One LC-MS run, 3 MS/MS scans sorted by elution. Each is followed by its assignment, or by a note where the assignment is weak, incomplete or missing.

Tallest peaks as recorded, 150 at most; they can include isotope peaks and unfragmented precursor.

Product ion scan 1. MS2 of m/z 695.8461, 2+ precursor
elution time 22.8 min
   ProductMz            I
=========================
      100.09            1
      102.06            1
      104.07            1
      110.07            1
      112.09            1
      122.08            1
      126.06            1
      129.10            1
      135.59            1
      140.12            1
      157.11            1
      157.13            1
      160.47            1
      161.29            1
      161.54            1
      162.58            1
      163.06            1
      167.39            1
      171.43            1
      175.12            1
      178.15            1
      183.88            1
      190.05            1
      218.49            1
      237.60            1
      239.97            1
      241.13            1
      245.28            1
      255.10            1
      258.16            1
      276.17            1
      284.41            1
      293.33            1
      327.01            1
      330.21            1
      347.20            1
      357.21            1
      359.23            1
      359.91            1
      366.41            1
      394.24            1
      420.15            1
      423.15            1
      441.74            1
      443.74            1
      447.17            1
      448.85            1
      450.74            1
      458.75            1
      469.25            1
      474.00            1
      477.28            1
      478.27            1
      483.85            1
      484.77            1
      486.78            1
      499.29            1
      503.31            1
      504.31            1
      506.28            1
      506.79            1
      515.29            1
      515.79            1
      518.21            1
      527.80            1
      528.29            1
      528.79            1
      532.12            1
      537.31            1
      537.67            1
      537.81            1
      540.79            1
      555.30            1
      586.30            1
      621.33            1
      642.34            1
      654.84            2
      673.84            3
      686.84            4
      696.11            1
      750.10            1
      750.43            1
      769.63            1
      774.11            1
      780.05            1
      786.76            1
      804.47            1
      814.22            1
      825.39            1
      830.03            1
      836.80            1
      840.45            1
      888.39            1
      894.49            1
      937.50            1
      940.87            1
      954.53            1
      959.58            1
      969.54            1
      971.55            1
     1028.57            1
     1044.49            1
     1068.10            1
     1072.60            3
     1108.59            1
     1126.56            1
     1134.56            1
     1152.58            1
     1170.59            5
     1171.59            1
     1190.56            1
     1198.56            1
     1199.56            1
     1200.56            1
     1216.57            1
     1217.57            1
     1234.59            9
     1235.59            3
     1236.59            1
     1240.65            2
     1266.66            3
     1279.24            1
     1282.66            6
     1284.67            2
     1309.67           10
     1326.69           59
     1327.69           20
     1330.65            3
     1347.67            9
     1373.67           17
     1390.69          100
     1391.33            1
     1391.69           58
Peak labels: y1 (175.12), y2 (276.17), y3 (347.20), y4 (503.31), y5++ (330.21), y6++ (394.24), y8 (971.55), y9 (1072.60), b1 (190.05), b3 (420.15), b7 (888.39), b8 (1044.49), b10 (1216.57), y1-H2O (157.11), y2-H2O (258.16), y8-NH3 (954.53), y8-H2O++ (477.28), y9-H2O++ (527.80), y9-NH3++ (528.29), b2-CH4SO (255.10), b10-CH4SO (1152.58), b10-H2O (1198.56), precursor-H2O++ (686.84), precursor (1390.69), E immonium (102.06), R-NH3 immonium (112.09), y4 M+1 (504.31), b10-H2O M+1 (1199.56), b10-H2O M+2 (1200.56), b10 M+1 (1217.57), precursor M+1 (1391.69)
Likeliest peptide: (ac)-M(ox)ETPSQRRATR (prob. 60%); else other (prob. 40%)

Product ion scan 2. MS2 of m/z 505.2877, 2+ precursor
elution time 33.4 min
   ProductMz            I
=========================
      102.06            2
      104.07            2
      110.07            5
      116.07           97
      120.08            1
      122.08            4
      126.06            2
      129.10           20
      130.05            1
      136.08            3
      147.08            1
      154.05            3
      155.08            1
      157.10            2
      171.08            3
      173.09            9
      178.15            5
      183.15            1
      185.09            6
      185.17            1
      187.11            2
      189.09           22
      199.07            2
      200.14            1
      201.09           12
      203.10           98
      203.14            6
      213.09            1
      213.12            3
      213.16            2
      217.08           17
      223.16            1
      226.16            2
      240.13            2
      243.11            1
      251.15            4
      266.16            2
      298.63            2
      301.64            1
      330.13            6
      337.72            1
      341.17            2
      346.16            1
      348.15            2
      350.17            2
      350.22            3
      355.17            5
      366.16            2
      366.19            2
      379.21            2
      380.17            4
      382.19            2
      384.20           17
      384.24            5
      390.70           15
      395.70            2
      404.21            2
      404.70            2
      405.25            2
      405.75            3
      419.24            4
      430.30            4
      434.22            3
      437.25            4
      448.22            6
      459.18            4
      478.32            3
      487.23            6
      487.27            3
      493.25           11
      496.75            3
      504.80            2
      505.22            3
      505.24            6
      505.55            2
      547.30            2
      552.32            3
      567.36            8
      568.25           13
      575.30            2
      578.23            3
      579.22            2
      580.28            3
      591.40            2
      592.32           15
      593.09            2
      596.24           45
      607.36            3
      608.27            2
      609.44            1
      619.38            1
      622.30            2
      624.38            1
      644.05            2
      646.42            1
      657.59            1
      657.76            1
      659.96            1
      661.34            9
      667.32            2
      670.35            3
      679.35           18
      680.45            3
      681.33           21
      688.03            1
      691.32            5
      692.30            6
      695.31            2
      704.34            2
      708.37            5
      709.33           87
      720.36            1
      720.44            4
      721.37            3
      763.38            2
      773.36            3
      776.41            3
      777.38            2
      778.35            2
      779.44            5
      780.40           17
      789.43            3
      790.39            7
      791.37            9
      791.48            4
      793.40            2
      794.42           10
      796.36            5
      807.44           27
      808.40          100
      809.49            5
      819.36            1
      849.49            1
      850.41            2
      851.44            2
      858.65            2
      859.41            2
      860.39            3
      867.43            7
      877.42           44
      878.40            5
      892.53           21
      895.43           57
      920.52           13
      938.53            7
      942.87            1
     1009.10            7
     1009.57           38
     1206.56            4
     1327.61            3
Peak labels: y2 (203.14), y4 (430.30), y5 (567.36), y6 (680.45), y7 (809.49), y7++ (405.25), y8 (938.53), b2 (201.09), b3 (330.13), b5 (580.28), b6 (708.37), b7 (807.44), b8 (920.52), y7-H2O (791.48), b7-H2O (789.43), a2 (173.09), a7 (779.44), a8 (892.53), precursor (1009.57), E immonium (102.06), H immonium (110.07)
Likeliest peptide: AEELHKVIA (prob. 90%)
Mods: none
Chemical formula: C45H76N12O14
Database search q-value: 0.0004
From protein: Kinectin (KTN1, Q86UP2)
Location: 602-610
Species: Homo sapiens
Likely co-fragmented peptide: SENQHLVSP (2+, m/z 505.75): y1 (116.07), y2 (203.10), b2 (217.08), b4 (459.18), y5 (552.32), b5 (596.24), b6 (709.33), y7 (794.42), b7 (808.40), b8 (895.43)

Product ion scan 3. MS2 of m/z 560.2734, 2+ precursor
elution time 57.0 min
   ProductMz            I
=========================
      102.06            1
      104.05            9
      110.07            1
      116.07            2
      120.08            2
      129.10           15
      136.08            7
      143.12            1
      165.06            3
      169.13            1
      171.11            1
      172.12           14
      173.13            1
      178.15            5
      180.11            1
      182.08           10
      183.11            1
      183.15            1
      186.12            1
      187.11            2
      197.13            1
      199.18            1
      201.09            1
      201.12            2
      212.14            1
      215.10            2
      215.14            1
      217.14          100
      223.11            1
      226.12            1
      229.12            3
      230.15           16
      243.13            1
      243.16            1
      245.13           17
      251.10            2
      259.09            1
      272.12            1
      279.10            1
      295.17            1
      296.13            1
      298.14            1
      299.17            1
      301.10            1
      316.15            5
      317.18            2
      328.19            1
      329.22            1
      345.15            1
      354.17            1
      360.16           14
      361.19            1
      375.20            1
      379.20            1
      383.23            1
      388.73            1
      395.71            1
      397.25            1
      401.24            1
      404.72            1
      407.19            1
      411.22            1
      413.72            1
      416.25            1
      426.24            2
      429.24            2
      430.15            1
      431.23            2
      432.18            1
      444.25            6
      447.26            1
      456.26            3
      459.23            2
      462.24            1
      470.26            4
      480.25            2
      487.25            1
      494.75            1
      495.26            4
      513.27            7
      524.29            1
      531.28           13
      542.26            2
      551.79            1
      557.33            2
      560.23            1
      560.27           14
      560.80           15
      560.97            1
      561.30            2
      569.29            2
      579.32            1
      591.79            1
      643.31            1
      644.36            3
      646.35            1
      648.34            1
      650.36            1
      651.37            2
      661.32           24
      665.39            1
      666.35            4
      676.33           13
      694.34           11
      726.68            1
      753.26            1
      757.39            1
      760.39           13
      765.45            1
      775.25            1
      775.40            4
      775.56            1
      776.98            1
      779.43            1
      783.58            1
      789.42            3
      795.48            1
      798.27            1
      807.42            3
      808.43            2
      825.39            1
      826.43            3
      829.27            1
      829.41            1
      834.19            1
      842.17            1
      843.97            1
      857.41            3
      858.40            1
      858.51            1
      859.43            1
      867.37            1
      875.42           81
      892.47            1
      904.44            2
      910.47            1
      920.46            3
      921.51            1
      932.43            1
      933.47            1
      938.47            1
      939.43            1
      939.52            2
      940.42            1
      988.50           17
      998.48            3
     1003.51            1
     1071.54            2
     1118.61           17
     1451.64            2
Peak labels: y1 (182.08), y2 (345.15), y3 (432.18), y5 (661.32), y6 (760.39), y7 (875.42), y8 (988.50), y8++ (494.75), b2 (245.13), b3 (360.16), b4 (459.23), b7 (775.40), b8 (938.47), y4-NH3++ (272.12), y5-H2O (643.31), y7-H2O (857.41), b5-H2O (542.26), b7-H2O (757.39), b7-H2O++ (379.20), b8-H2O (920.46), a2 (217.14), a4 (431.23), a8 (910.47), precursor++ (560.27), internal VT-CO (173.13), internal VT-H2O (183.11), internal DV-CO (187.11), internal VT (201.12), internal TK-H2O (212.14), internal DV (215.10), internal SY-CO (223.11), internal ID (229.12), internal TK (230.15), internal SY (251.10), internal DVT-H2O (298.14), internal TKS-H2O (299.17), internal DVT (316.15), internal TKS (317.18), internal IDV (328.19), internal VTK (329.22), internal VTKS (416.25), internal IDVT (429.24), internal DVTK (444.25), internal TKSY (480.25), M immonium (104.05), Y immonium (136.08)
Likeliest peptide: MIDVTKSYY (prob. 99%)
Mods: none
Chemical formula: C51H78N10O16S
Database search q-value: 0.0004
From protein: Dynactin subunit 5 (DCTN5, Q9BTE1)
Location: 165-173
Species: Homo sapiens

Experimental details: Sample species: Homo sapiens. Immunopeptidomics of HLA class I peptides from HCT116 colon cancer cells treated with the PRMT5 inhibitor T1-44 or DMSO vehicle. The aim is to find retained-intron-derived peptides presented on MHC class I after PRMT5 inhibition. Experimental condition: strain: HCT116; material: colon cancer cells. The peptides were measured without protease digestion. MS instrument: Orbitrap Fusion Lumos.